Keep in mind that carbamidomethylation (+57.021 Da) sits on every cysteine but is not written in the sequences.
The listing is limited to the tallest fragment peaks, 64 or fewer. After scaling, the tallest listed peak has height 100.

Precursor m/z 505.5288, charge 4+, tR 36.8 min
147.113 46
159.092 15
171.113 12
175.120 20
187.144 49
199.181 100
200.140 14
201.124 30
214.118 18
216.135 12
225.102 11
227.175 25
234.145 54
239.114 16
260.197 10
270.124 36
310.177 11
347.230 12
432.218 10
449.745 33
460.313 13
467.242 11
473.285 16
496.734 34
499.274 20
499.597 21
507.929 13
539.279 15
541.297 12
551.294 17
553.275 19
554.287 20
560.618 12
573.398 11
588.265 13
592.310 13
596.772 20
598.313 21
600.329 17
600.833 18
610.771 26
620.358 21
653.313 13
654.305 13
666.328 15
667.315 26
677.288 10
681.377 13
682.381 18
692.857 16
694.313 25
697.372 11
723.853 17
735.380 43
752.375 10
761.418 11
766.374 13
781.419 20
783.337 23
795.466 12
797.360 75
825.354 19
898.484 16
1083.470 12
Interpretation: LILGTHTSDEQNHLLISK (prob. 99%)
Modifications: none; Mass error: +3.2 ppm; Observed mass: 2018.086 Da; Order taken from the database: G4-T5, T7-H13
Fragment matches:
147.113: y1 +K
234.145: y2 +S
347.230: y3 +I
460.313: y4 +L
573.398: y5 +L
692.857: y12^2
507.929: y13^3 +H
560.618: y15^3 +GT
227.175: b2 +LI
723.853: b13^2
216.135: y2-H2O
752.375: y13-H2O^2
199.181: a2

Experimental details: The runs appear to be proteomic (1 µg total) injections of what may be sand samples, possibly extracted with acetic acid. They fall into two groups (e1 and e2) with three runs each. Digested with trypsin. Frag. method: HCD.